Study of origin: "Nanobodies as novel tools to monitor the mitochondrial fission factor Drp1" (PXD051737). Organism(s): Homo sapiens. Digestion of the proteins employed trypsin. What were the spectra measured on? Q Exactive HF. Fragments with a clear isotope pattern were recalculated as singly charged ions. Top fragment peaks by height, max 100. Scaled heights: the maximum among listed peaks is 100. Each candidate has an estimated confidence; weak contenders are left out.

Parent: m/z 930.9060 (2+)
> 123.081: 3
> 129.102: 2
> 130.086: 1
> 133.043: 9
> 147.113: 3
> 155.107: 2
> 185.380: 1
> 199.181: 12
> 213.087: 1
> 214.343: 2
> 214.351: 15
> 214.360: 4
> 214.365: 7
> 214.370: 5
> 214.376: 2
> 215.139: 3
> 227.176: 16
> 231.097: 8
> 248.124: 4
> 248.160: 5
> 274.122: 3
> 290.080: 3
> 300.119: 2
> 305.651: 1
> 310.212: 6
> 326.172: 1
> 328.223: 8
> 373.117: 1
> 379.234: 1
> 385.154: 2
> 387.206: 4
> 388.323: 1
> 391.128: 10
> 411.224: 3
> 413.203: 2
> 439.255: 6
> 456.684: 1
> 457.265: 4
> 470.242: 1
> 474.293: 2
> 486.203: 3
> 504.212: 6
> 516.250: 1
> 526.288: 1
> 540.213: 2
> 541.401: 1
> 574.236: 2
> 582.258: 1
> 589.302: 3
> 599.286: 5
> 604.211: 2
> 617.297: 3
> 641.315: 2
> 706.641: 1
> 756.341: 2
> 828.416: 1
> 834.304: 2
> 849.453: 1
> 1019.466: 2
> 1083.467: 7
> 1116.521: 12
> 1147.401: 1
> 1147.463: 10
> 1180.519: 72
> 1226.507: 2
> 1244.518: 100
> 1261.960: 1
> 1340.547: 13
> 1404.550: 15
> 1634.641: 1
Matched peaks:
- 147.11: y1 +K
- 248.16: y2 +T
- 411.22: y3 +Y
- 641.32: y5 +TE
- 756.34: y6 +D
- 1147.46: y9 +PM(+15.99)M(+15.99)
- 574.24: y9++
- 1244.52: y10 +P
- 1404.55: y11 +C(+57.02)
- 1634.64: y13 +TE
- 227.18: b2 +LL
- 328.22: b3 +T
- 457.27: b4 +E
- 617.30: b5 +C(+57.02)
- 129.10: y1-H2O
- 130.09: y1-NH3
- 1083.47: y9-CH4SO
- 1180.52: y10-CH4SO
- 1226.51: y10-H2O
- 1340.55: y11-CH4SO
- 310.21: b3-H2O
- 439.26: b4-H2O
- 599.29: b5-H2O
- 199.18: a2
- 589.30: a5
- 213.09: internal TE-H2O
- 215.14: internal LT
- 231.10: internal TE
- 290.08: internal EC(+57.02)
- 373.12: internal TEC(+57.02)-H2O
- 391.13: internal TEC(+57.02)
- 504.21: internal LTEC(+57.02)
- 604.21: internal PPM(+15.99)M(+15.99)D
- 133.04: immonium C(cam)
Candidates, best first:
1) LLTEC(+57.02)PPM(+15.99)M(+15.99)DTEYTK 99%
Molecular formula: C78H125N17O29S3
Calculated mass: 1859.7991 Da
Mass error: -0.9 ppm
Cleavages seen: 10 of 14
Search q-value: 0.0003
Source protein: Exportin-2 (CSE1L, P55060)
Residues: 849-863
Species: Homo sapiens
Residues the ladder does not order: P7-M9, T11-E12